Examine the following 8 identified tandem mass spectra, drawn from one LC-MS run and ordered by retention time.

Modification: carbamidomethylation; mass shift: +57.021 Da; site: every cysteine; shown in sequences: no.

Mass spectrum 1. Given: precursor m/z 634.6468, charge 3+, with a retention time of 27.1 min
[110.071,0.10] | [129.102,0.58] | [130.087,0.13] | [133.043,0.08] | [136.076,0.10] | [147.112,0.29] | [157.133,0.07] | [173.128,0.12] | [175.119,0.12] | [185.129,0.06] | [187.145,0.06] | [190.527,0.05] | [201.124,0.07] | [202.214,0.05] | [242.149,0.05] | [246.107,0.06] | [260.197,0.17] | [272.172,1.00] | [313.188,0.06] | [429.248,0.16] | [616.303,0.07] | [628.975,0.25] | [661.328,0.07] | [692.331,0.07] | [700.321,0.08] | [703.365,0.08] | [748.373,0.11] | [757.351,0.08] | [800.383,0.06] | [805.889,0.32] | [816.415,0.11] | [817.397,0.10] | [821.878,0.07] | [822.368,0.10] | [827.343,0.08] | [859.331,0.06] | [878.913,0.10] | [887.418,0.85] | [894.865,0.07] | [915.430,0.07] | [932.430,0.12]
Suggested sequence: KYDTDRSGYIEANELK (prob. 0.99)
Modifications: none
Mass error: +1.0 ppm
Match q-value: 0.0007
Order not fixed by the main ion series: T4-I10, E11-A12
Annotated peaks:
y1 +K: 147.112
y2 +L: 260.197
y6: 703.365
y13 2+: 748.373
y14 2+ +D: 805.889
y15 2+ +Y: 887.418
b12 2+: 700.321
b13 2+ +N: 757.351
b14 2+ +E: 821.878
y1-H2O: 129.102
y1-NH3: 130.087
y15-NH3 2+: 878.913
b4-NH3 2+: 246.107
precursor-NH3 3+: 628.975
Imm-Y: 136.076

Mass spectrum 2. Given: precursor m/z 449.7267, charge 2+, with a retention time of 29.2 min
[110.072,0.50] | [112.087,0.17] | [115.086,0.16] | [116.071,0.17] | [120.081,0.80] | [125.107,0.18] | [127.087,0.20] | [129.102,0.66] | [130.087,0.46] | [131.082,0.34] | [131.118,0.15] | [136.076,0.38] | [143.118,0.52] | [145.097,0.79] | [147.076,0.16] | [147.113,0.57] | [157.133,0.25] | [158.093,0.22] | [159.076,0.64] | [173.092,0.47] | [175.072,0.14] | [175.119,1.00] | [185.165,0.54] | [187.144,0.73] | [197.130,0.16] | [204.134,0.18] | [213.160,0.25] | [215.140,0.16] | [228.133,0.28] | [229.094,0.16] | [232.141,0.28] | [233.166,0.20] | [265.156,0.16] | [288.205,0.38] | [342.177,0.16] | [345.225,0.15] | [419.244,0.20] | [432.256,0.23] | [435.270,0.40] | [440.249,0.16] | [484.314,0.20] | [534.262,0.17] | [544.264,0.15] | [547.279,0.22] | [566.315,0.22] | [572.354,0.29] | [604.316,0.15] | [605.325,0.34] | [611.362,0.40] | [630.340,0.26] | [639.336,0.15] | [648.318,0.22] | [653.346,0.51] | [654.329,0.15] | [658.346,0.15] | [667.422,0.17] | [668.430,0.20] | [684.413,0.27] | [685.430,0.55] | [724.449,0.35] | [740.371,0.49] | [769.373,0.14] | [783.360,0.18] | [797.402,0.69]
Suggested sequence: TGSSMFIR (prob. 0.99)
Modifications: none
Mass error: +1.1 ppm
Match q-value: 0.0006
Source protein: Histone lysine demethylase PHF8 (Phf8, Q80TJ7)
Species: Mus musculus
Order not fixed by the main ion series: none
Annotated peaks:
y1 +R: 175.119
y2 +I: 288.205
y3 +F: 435.270
y4 +M: 566.315
y5 +S: 653.346
y6 +S: 740.371
y7 +G: 797.402
b2 +TG: 159.076
y1-NH3: 158.093
a2: 131.082
Imm-R-NH3: 112.087
Imm-F: 120.081

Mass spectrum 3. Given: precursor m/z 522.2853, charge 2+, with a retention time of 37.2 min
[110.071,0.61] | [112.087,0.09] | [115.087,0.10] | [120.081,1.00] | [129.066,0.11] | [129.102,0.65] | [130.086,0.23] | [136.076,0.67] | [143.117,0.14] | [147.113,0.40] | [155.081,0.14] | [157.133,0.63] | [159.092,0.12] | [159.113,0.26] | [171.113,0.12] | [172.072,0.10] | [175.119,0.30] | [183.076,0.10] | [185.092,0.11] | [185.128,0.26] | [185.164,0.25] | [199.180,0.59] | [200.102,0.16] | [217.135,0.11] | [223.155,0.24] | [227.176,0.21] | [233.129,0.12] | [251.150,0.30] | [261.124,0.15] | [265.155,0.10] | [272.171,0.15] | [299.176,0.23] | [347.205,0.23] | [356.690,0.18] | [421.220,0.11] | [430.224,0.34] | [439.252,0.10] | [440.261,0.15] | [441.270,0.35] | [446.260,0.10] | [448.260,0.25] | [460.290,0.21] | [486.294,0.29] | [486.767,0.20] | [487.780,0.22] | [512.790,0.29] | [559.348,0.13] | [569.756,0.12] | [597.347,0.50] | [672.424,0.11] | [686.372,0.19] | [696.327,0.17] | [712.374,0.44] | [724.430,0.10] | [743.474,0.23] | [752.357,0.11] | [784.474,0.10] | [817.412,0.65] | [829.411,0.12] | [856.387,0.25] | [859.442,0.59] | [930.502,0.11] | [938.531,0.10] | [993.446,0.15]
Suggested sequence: ALFDHLTAR (prob. 0.99)
Modifications: none
Mass error: +0.1 ppm
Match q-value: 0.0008
Order not fixed by the main ion series: T7-A8
Annotated peaks:
y1 +R: 175.119
y3 +TA: 347.205
y4 +L: 460.290
y5 +H: 597.347
y5 2+: 299.176
y6 +D: 712.374
y6 2+: 356.690
y7 +F: 859.442
y7 2+: 430.224
y8 2+ +L: 486.767
b2 +AL: 185.128
y7-H2O 2+: 421.220
a2: 157.133
Imm-H: 110.071
Imm-R-NH3: 112.087
Imm-F: 120.081

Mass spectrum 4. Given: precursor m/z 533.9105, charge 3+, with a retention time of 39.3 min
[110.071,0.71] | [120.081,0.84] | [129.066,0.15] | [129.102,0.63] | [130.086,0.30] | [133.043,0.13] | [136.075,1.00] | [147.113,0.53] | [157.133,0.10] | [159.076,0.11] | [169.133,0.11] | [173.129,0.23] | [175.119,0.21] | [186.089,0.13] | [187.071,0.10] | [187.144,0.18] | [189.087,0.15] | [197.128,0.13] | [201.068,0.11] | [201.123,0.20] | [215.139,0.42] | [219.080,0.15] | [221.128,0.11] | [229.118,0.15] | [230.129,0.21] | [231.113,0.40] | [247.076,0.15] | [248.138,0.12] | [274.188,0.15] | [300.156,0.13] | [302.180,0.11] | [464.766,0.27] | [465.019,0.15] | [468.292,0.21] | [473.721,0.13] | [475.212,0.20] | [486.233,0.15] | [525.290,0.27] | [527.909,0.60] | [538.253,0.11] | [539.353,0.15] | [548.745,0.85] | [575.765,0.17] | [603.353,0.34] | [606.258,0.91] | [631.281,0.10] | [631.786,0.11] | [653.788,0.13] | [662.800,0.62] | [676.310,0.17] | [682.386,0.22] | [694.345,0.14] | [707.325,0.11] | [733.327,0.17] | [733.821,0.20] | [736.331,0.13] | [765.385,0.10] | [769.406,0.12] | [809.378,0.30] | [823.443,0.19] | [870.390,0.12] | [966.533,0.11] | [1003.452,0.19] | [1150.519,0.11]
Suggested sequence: QFLDFGRDNACEK (prob. 0.99)
Modifications: only the fixed ones
Mass error: -3.2 ppm
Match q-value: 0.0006
Order not fixed by the main ion series: F2-L3, G6-E12
Annotated peaks:
y1 +K: 147.113
y8 2+: 475.212
y9 2+ +F: 548.745
y10 2+ +D: 606.258
y12 2+ +FL: 736.331
y1-H2O: 129.102
y1-NH3: 130.086
b4-H2O: 486.233
b9-H2O 2+: 538.253
b11-H2O 2+: 653.788
a2: 248.138
precursor-H2O 3+: 527.909
Imm-F: 120.081
Imm-C(cam): 133.043

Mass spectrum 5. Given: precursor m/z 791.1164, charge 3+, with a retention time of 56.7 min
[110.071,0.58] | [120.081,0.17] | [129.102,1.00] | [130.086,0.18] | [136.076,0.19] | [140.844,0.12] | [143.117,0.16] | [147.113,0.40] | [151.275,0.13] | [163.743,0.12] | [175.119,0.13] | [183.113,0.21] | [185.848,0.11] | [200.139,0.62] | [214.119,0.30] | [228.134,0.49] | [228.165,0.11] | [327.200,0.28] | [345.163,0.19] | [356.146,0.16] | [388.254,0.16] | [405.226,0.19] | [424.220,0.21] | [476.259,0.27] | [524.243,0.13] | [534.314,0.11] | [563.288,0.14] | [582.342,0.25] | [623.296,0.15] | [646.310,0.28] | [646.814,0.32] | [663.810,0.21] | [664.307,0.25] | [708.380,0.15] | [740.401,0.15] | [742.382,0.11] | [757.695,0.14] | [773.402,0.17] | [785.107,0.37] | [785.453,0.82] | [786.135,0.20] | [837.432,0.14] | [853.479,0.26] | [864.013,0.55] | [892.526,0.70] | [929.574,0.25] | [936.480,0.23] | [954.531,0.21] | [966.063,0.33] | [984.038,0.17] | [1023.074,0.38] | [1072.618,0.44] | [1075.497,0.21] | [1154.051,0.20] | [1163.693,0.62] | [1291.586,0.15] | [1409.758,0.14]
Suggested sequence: QVVNFGPGPAKLPHSVLLEIQK (prob. 0.90)
Modifications: none
Mass error: -6.3 ppm
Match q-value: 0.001
Order not fixed by the main ion series: Q1-V2, G8-L12, P13-H14, S15-E19, I20-Q21
Annotated peaks:
y1 +K: 147.113
y3 +IQ: 388.254
y8: 929.574
y10 +PH: 1163.693
y10 2+: 582.342
y16 2+: 864.013
y17 2+ +G: 892.526
y18 2+ +F: 966.063
y19 2+ +N: 1023.074
y20 2+ +V: 1072.618
b2 +QV: 228.134
b3 +V: 327.200
b7: 742.382
y1-H2O: 129.102
y1-NH3: 130.086
b4-NH3: 424.220
b19-NH3 2+: 984.038
a2: 200.139
precursor-H2O 3+: 785.107
precursor-NH3 3+: 785.453
int. VN: 214.119
Imm-H: 110.071
Imm-F: 120.081

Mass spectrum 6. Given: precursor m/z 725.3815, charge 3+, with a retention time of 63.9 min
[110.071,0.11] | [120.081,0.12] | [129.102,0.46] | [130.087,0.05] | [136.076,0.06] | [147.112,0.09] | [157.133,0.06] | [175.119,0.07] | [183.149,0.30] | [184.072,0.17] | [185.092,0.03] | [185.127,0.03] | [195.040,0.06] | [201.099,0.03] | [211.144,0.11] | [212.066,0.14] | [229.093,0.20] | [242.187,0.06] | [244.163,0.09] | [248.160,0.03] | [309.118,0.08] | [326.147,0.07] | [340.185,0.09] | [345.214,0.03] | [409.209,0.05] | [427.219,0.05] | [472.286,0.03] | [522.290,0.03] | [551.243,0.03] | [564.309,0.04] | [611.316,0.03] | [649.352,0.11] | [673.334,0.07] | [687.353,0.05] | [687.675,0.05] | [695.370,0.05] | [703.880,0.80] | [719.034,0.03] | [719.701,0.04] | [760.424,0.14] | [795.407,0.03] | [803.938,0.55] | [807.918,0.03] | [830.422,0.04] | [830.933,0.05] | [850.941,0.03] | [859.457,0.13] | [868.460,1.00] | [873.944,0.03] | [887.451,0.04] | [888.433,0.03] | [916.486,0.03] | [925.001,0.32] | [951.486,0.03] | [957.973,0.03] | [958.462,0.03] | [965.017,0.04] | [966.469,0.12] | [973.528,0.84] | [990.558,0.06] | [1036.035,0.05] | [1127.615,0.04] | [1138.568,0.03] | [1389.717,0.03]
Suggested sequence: NNPIESIPSYAFNRVPSLR (prob. 0.90)
Modifications: none
Mass error: -2.4 ppm
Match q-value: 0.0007
Order not fixed by the main ion series: P8-V15, P16-L18
Annotated peaks:
y1 +R: 175.119
y4 +PSL: 472.286
y12 2+: 703.880
y13 2+ +I: 760.424
y14 2+ +S: 803.938
y15 2+ +E: 868.460
y16 2+ +I: 925.001
y17 2+ +P: 973.528
y17 3+: 649.352
b2 +NN: 229.093
b3 +P: 326.147
y12-NH3: 1389.717
y12-NH3 2+: 695.370
y15-H2O 2+: 859.457
y16-NH3 2+: 916.486
y17-NH3 2+: 965.017
b2-NH3: 212.066
b3-NH3: 309.118
b5-NH3: 551.243
a2: 201.099
precursor-NH3 3+: 719.701
int. PI-CO: 183.149
int. PS: 185.092
int. PI: 211.144
int. PIE: 340.185
int. PIES: 427.219
Imm-F: 120.081
Imm-Y: 136.076

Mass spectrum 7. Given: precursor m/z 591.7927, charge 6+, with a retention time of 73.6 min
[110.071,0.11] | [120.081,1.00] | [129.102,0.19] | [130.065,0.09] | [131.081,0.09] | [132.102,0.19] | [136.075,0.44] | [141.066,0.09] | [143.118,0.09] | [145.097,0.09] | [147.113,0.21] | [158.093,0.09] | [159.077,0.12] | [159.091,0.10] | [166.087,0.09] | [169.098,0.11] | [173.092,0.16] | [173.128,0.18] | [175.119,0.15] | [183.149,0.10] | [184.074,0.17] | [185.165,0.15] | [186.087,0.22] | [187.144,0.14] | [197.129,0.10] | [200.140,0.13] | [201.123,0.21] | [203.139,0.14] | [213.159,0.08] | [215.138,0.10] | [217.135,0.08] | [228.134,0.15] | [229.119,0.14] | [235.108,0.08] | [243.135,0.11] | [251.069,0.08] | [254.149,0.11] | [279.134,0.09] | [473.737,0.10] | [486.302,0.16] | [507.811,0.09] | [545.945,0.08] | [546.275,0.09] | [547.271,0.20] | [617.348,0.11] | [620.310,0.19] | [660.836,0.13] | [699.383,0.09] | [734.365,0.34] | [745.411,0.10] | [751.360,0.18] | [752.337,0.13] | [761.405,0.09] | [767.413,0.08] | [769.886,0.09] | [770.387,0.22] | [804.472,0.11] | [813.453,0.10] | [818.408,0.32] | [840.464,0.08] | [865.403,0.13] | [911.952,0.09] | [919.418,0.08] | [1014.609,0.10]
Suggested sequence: ATYATSDFTLLELNNAANPAFNLFWAGWDRR (prob. 0.90)
Modifications: none
Mass error: -1.1 ppm
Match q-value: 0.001
Source protein: Protease 1 (P15636)
Species: Achromobacter lyticus
Order not fixed by the main ion series: A1-T2, Y3-N18, N22-L23, W25-R30
Annotated peaks:
y1 +R: 175.119
y7 2+: 473.737
y8 2+ +F: 547.271
y10 2+ +NL: 660.836
y11 2+ +F: 734.365
y12 2+ +A: 769.886
y13 2+ +P: 818.408
y13 3+: 545.945
b2 +AT: 173.092
y1-NH3: 158.093
a2: 145.097
Imm-F: 120.081
Imm-Y: 136.075
Imm-W: 159.091
y13 3+ M+1: 546.275

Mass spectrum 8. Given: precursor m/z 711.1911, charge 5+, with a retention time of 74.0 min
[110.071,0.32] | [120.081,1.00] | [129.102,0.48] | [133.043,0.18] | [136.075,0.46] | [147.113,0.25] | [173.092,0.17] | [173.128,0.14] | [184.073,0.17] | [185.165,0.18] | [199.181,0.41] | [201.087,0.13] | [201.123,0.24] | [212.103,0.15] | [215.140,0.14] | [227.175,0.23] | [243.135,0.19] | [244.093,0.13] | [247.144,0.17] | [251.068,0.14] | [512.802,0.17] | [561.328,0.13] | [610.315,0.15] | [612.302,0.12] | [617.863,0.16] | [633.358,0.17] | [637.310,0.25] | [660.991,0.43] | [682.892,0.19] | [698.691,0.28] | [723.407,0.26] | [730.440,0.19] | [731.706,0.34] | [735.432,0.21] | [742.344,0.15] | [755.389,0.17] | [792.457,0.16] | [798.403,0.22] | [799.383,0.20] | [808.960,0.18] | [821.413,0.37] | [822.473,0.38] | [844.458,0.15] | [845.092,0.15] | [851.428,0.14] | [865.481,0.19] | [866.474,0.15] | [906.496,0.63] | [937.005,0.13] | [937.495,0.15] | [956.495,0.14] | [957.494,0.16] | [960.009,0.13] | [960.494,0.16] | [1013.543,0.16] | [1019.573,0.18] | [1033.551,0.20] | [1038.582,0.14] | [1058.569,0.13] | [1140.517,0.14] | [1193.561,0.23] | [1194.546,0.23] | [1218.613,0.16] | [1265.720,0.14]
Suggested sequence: LPENVVAVPNLSEAVQDADLLVFVIPHQFIHK (prob. 0.90)
Modifications: none
Mass error: +0.1 ppm
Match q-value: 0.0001
Source protein: Glycerol-3-phosphate dehydrogenase 1-like protein (Gpd1l, Q3ULJ0)
Species: Mus musculus
Order not fixed by the main ion series: L1-A7, P9-N10, L11-L21, F23-V24, P26-H31
Annotated peaks:
y1 +K: 147.113
y7: 906.496
y8 +I: 1019.573
y10 +FV: 1265.720
y10 2+: 633.358
y11 2+ +V: 682.892
b7: 723.407
b8 +V: 822.473
b10 +PN: 1033.551
y1-H2O: 129.102
int. PENVVA: 610.315
int. PNLSEA: 612.302
Imm-H: 110.071
Imm-F: 120.081

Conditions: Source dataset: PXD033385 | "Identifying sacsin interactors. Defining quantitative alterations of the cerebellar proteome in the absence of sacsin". Organisms in this study: Homo sapiens and Mus musculus. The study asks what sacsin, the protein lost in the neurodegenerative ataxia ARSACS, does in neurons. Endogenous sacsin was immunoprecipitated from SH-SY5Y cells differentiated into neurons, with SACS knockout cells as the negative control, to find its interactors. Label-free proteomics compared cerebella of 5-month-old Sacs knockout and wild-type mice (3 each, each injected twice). Sample conditions: strain: C57BL/6; material: cerebellum; genotype: Sacs knockout; extract: whole tissue lysate (8 M urea); method: Orbitrap Exploris 480. The proteins underwent trypsin digestion. Fragmentation by HCD.